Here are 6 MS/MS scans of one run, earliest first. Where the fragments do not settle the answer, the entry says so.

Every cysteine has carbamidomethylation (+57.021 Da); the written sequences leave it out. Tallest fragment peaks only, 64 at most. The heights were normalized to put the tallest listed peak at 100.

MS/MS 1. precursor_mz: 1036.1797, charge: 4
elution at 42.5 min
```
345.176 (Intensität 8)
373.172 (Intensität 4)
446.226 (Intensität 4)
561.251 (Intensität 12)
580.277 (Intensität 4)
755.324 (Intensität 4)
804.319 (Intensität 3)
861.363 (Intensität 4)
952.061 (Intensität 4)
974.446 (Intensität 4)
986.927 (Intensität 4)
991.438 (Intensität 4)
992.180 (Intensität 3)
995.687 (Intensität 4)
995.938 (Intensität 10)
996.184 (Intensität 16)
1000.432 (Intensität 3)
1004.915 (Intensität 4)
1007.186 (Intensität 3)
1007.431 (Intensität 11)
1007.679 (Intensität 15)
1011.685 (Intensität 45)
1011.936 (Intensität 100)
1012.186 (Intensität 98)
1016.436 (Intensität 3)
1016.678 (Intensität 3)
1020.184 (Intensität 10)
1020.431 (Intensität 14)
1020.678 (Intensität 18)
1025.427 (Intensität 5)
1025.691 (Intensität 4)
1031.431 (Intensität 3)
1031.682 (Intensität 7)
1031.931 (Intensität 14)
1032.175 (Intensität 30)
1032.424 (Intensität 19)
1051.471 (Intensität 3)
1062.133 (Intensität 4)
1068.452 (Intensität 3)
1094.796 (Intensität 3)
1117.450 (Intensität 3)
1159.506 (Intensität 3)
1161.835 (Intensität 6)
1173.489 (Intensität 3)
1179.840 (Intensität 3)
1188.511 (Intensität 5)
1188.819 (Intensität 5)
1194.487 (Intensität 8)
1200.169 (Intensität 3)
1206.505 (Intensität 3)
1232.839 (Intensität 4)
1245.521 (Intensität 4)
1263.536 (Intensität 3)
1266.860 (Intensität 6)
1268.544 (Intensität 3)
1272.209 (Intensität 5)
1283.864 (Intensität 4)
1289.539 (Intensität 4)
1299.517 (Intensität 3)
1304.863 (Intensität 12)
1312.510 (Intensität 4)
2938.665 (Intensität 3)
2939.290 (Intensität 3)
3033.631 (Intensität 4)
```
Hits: {"TKDTDGNEIGEETKDEQEDTVAEHS[Phospho]DHEENVTAM[Oxidation]GGK": "fairly high, 90%"}
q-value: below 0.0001; Neutral mass: 4140.690 Da; Order taken from the database: T1-K2, G6-E8, G10-E12, T13-K14, D15-E23, H24-D26, E28-V31, T32-A33, M34-K37
Fragment assignments: 345.176 -> b3+ | 373.172 -> int. KDE | 446.226 -> b4+ | 561.251 -> b5+ | 580.277 -> y6+ | 755.324 -> y14-H3PO4++ | 804.319 -> y14++ | 861.363 -> b8+ | 974.446 -> b9+ | 1011.685 -> parent-H3PO4++++ | 1011.936 -> parent-H3PO4++++ isotope | 1012.186 -> parent-H3PO4++++ 2nd isotope | 1020.184 -> parent-CH4SO++++ | 1020.431 -> parent-CH4SO++++ isotope | 1020.678 -> parent-CH4SO++++ 2nd isotope | 1031.682 -> parent-H2O++++ | 1031.931 -> parent-NH3++++ | 1032.175 -> parent-NH3++++ isotope | 1032.424 -> parent-NH3++++ 2nd isotope | 1051.471 -> y10+ | 1117.450 -> y20-H2O++ | 1159.506 -> b21-NH3++ | 1188.511 -> y11+ | 1194.487 -> y32+++ | 1232.839 -> y33+++ | 1245.521 -> b33+++ | 1263.536 -> y23-H3PO4++ | 1289.539 -> b12+ | 1304.863 -> y35+++ | 1312.510 -> y23++

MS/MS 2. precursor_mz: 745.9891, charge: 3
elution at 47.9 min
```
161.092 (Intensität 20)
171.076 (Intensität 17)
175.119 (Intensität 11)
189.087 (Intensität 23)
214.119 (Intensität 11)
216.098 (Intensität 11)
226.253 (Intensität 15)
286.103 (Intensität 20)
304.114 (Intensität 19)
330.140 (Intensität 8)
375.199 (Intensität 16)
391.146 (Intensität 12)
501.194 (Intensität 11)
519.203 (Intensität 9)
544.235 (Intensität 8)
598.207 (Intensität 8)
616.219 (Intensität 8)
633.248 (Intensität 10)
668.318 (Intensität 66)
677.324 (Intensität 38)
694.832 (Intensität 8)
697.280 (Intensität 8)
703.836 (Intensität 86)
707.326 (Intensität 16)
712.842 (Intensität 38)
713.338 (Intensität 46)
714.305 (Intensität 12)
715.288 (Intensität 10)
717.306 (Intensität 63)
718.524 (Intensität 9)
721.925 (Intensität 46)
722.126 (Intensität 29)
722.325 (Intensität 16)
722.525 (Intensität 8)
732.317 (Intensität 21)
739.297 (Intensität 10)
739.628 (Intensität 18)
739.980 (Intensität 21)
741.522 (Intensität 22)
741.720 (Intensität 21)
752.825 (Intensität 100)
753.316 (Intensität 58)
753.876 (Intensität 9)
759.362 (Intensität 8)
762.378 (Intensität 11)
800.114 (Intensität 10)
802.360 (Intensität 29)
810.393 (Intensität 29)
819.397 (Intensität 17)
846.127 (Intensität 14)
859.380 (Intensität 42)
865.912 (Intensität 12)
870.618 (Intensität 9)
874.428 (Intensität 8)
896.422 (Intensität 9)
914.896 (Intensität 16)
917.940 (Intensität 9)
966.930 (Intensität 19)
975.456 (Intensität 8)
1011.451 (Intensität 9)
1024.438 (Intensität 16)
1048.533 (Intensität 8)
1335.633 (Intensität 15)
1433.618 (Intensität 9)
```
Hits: {"STDSQNVAPVQDHSLS[Phospho]DAER": "low, 60%", "STDSQNVAPVQDHS[Phospho]LSDAER": "low, 40%"}
The fragments leave the site open.
Neutral mass: 2234.945 Da
Fragment assignments (top candidate): 161.092 -> a2+ | 171.076 -> b2-H2O+ | 175.119 -> y1+ | 189.087 -> b2+ | 214.119 -> int. NV | 216.098 -> int. SQ | 286.103 -> b3-H2O+ | 304.114 -> b3+ | 330.140 -> int. SQN | 375.199 -> y3+ | 391.146 -> b4+ | 501.194 -> b5-H2O+ | 519.203 -> b5+ | 616.219 -> b6-NH3+ | 633.248 -> b6+ | 668.318 -> y12-H3PO4++ | 703.836 -> y13-H3PO4++ | 714.305 -> b7-H2O+ | 715.288 -> b7-NH3+ | 717.306 -> y12++ | 732.317 -> b7+ | 739.980 -> parent-H2O+++ | 752.825 -> y13++ | 759.362 -> y7-H3PO4+ | 802.360 -> y14++ | 810.393 -> y15-H3PO4++ | 859.380 -> y15++ | 874.428 -> y16-H3PO4++ | 896.422 -> y8-H3PO4+ | 914.896 -> y16-NH3++ | 917.940 -> y17-H3PO4++ | 966.930 -> y17++ | 975.456 -> y18-H3PO4++ | 1011.451 -> y9-H3PO4+ | 1024.438 -> y18++ | 1335.633 -> y12-H3PO4+ | 1433.618 -> y12+

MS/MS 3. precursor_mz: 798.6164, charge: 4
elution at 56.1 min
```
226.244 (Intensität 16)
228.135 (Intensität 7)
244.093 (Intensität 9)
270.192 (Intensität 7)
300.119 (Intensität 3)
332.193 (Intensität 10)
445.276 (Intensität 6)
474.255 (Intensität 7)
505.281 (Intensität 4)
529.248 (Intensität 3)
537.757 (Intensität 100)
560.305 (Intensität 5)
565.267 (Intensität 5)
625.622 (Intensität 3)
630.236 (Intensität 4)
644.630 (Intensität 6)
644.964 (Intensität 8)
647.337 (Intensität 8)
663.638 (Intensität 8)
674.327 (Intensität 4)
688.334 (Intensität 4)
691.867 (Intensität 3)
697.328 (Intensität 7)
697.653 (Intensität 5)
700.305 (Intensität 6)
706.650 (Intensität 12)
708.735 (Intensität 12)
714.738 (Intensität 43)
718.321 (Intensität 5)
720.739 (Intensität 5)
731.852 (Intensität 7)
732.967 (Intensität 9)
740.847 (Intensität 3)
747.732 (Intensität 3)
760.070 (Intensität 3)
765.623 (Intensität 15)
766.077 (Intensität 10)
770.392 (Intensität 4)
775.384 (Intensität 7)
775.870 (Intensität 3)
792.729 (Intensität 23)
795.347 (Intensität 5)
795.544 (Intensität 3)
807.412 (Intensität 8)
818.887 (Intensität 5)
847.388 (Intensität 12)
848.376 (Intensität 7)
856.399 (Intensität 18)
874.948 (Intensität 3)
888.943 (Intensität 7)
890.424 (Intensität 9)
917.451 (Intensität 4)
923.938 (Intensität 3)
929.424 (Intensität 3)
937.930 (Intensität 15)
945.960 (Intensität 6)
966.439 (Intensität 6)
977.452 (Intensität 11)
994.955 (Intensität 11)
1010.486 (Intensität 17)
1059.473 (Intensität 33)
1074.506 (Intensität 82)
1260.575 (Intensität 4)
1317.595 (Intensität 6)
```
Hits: {"RLPSQHHLSGS[Phospho]LSSSGYGGEPSDQSDIGGAK": "very low, 35%", "RLPSQHHLS[Phospho]GSLSSSGYGGEPSDQSDIGGAK": "very low, 30%", "RLPS[Phospho]QHHLSGSLSSSGYGGEPSDQSDIGGAK": "very low, 15%", "RLPSQHHLSGSLS[Phospho]SSGYGGEPSDQSDIGGAK": "very low, 15%"}
The fragments leave the site open.
Neutral mass: 3190.436 Da
Fragment assignments (top candidate): 228.135 -> int. IGG | 244.093 -> int. DQ | 270.192 -> b2+ | 300.119 -> int. PSD | 332.193 -> y4+ | 445.276 -> y5+ | 529.248 -> y11-NH3++ | 537.757 -> y11++ | 560.305 -> y6+ | 625.622 -> b17+++ | 630.236 -> int. PSDQSD | 644.630 -> b18+++ | 644.964 -> b18+++ isotope | 647.337 -> y7+ | 663.638 -> b19+++ | 688.334 -> b12-H2O++ | 691.867 -> b13-H3PO4++ | 706.650 -> b20+++ | 731.852 -> b13-H2O++ | 807.412 -> b16-H3PO4++ | 818.887 -> b15-H2O++ | 847.388 -> b16-H2O++ | 856.399 -> b16++ | 888.943 -> b17-H3PO4++ | 890.424 -> y9+ | 917.451 -> b18-H3PO4++ | 929.424 -> b17-NH3++ | 937.930 -> b17++ | 945.960 -> b19-H3PO4++ | 966.439 -> b18++ | 977.452 -> y10+ | 994.955 -> b19++ | 1010.486 -> b20-H3PO4++ | 1059.473 -> b20++ | 1074.506 -> y11+ | 1260.575 -> y13+ | 1317.595 -> y14+

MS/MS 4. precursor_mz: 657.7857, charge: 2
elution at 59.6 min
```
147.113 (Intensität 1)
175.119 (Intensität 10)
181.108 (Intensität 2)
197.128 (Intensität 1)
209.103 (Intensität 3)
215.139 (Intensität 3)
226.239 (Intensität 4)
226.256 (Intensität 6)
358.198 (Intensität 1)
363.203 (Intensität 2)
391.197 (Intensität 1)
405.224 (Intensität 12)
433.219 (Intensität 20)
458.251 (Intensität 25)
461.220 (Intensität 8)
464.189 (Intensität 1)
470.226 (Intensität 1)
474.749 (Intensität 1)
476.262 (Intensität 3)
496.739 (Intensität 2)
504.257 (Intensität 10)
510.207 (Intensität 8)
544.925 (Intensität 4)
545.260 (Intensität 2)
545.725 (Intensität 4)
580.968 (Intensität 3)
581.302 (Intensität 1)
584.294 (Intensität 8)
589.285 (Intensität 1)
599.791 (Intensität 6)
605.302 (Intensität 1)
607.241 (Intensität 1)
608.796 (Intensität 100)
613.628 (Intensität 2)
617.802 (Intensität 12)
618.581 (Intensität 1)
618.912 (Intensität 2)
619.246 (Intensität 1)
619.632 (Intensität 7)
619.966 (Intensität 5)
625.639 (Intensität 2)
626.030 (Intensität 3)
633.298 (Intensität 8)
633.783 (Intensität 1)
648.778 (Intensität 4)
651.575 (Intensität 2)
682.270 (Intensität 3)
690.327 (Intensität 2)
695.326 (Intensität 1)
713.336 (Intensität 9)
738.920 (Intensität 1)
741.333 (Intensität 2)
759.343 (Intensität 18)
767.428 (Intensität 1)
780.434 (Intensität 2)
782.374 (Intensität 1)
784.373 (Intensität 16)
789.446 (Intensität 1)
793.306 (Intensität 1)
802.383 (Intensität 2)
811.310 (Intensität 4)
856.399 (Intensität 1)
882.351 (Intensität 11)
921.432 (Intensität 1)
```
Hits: {"[Gln->pyro-Glu]-QLAHAEGS[Phospho]PWR": "high, 99%"}
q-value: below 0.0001; Neutral mass: 1313.557 Da; Order taken from the database: Q1-L2, G7-S8, P9-W10
Fragment assignments: 175.119 -> y1+ | 181.108 -> int. AH-CO | 197.128 -> a2+ | 209.103 -> int. AH | 405.224 -> a4+ | 433.219 -> b4+ | 458.251 -> y3+ | 461.220 -> y8-H3PO4++ | 476.262 -> a5+ | 496.739 -> y9-H3PO4++ | 504.257 -> b5+ | 510.207 -> y8++ | 545.725 -> y9++ | 584.294 -> y5-H3PO4+ | 605.302 -> a6+ | 607.241 -> y4-H2O+ | 608.796 -> parent-H3PO4++ | 633.298 -> b6+ | 648.778 -> parent-H2O++ | 682.270 -> y5+ | 713.336 -> y6-H3PO4+ | 759.343 -> b8-H3PO4+ | 784.373 -> y7-H3PO4+ | 793.306 -> y6-H2O+ | 811.310 -> y6+ | 856.399 -> b9-H3PO4+ | 882.351 -> y7+ | 921.432 -> y8-H3PO4+

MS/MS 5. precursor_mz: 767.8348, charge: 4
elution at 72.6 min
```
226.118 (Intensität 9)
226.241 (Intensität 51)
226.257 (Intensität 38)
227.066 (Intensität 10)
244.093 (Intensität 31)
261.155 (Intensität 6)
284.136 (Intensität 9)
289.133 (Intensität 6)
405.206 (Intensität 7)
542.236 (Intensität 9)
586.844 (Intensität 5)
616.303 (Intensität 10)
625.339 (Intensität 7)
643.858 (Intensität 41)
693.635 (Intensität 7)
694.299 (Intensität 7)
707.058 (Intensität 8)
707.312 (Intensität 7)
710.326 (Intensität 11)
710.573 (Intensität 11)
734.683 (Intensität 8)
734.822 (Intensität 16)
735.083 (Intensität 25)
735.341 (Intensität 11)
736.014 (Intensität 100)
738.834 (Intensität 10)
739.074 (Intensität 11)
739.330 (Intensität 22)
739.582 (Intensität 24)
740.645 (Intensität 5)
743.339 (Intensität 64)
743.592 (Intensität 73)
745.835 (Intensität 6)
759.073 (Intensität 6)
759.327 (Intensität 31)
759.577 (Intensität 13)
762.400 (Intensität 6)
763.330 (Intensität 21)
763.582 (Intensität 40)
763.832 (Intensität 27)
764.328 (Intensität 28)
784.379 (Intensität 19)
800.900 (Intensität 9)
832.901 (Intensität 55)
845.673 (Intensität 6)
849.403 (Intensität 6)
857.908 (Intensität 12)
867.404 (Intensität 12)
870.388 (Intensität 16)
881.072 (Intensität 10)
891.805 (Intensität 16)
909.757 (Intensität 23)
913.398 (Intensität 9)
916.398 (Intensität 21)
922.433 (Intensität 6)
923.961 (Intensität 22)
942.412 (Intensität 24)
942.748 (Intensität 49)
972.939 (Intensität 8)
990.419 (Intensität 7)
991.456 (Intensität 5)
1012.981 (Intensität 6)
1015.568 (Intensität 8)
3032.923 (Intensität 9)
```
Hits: {"DQSECKIEHEDS[Phospho]EDDRPLSSILSGNK": "fairly high, 85%"}
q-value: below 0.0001; Neutral mass: 3067.310 Da; Order taken from the database: C5-E8, H9-D11, S12-D14, D15-R16, P17-L22, S23-G24, N25-K26
Fragment assignments: 227.066 -> b2-NH3+ | 244.093 -> b2+ | 261.155 -> y2+ | 405.206 -> y4+ | 643.858 -> y12++ | 693.635 -> y18+++ | 707.058 -> y24++++ | 707.312 -> y24++++ isotope | 739.074 -> y25++++ | 739.330 -> y25++++ isotope | 739.582 -> y25++++ 2nd isotope | 743.339 -> parent-H3PO4++++ | 743.592 -> parent-H3PO4++++ isotope | 763.330 -> parent-H2O++++ | 763.582 -> parent-NH3++++ | 763.832 -> parent-NH3++++ isotope | 849.403 -> y15++ | 857.908 -> y16-H3PO4++ | 870.388 -> y22+++ | 891.805 -> b14++ | 913.398 -> y23+++ | 922.433 -> y17-H3PO4++ | 942.412 -> y24+++ | 942.748 -> y24+++ isotope | 990.419 -> b8+ | 1015.568 -> y10+

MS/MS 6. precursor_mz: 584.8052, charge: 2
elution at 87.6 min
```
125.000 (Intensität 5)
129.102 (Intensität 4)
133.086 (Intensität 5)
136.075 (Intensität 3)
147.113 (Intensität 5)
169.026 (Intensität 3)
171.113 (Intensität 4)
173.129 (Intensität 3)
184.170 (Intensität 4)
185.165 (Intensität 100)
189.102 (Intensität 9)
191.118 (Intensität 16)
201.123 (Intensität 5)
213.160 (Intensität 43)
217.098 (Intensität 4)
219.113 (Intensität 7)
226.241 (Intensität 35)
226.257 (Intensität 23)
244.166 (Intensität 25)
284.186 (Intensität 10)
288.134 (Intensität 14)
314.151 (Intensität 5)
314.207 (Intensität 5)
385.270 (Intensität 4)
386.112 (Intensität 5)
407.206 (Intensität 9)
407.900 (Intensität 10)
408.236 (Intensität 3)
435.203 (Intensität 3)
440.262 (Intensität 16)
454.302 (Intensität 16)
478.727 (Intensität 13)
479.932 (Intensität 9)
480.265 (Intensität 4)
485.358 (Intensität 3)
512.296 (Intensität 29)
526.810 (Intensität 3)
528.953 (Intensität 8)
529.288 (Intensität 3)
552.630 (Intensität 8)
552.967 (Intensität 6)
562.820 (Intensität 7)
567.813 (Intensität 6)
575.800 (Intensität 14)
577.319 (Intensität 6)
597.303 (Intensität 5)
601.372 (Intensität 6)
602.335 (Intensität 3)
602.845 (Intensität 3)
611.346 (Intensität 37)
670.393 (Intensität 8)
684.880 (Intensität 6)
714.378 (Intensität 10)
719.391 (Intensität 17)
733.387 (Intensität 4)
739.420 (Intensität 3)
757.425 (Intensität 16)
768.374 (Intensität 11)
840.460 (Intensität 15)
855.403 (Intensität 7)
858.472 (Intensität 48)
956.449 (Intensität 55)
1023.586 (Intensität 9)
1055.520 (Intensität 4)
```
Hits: {"LVTSS[Phospho]FPLPK": "fairly high, 95%"}
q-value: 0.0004; Neutral mass: 1167.596 Da; Order taken from the database: P7-L8
Fragment assignments: 129.102 -> y1-H2O+ | 147.113 -> y1+ | 173.129 -> int. VT-CO | 185.165 -> a2+ | 201.123 -> int. VT | 213.160 -> b2+ | 244.166 -> y2+ | 314.207 -> b3+ | 454.302 -> y4+ | 478.727 -> y8++ | 575.800 -> parent-H2O++ | 601.372 -> y5+ | 670.393 -> y6-H3PO4+ | 714.378 -> b7-H3PO4+ | 757.425 -> y7-H3PO4+ | 768.374 -> y6+ | 855.403 -> y7+ | 858.472 -> y8-H3PO4+ | 956.449 -> y8+ | 1055.520 -> y9+

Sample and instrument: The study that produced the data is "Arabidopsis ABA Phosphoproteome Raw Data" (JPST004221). Sample source (organism): Arabidopsis thaliana. The study tracks how the Arabidopsis phosphoproteome responds to abscisic acid over time in shoots and roots. Two-week-old wild-type Col-0 seedlings were treated with 50 µM ABA for 0, 15, 30 and 90 min, with three independent biological replicates per condition. Peptides were generated by digestion with trypsin. Run on Q Exactive, fragmented with HCD.